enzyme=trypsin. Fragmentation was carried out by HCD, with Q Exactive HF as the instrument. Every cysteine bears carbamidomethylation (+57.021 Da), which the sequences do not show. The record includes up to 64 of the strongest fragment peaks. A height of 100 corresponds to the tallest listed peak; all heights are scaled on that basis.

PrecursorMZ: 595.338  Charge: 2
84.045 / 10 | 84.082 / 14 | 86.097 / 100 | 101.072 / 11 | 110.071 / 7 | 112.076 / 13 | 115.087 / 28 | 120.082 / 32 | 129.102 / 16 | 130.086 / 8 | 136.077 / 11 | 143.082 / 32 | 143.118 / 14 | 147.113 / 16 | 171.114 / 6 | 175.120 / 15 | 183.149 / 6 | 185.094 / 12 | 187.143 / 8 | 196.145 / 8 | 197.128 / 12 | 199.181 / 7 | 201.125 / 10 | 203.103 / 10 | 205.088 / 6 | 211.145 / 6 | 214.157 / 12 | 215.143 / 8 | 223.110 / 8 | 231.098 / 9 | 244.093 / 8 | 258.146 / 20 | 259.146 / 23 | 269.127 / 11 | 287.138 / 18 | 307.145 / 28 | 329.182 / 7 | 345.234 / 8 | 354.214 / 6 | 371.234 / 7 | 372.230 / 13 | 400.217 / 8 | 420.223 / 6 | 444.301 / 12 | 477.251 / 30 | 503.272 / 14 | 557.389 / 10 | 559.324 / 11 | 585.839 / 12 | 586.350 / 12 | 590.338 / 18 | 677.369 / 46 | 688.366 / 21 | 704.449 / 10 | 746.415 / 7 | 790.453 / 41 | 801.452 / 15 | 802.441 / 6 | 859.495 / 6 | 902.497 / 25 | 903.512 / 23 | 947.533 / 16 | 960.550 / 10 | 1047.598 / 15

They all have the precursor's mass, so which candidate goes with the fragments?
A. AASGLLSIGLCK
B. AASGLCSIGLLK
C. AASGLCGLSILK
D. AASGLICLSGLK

Selected: A, AASGLLSIGLCK. Tally of matched b and y ions: 12 for A, 7 for B, 7 for C and 8 for D.

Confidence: 0.99
What each peak is:
- 147.11: y1
- 307.15: y2
- 420.22: y3
- 477.25: y4
- 590.34: y5
- 677.37: y6
- 790.45: y7
- 960.55: y9
- 1047.60: y10
- 143.08: b2
- 287.14: b4
- 400.22: b5
- 129.10: y1-H2O
- 130.09: y1-NH3
- 269.13: b4-H2O
- 115.09: a2
- 143.12: GL-CO internal
- 171.11: GL internal
- 201.13: LS internal
- 258.15: SGL internal
- 329.18: ASGL internal
- 84.08: imm. K-NH3
- 86.10: imm. L/I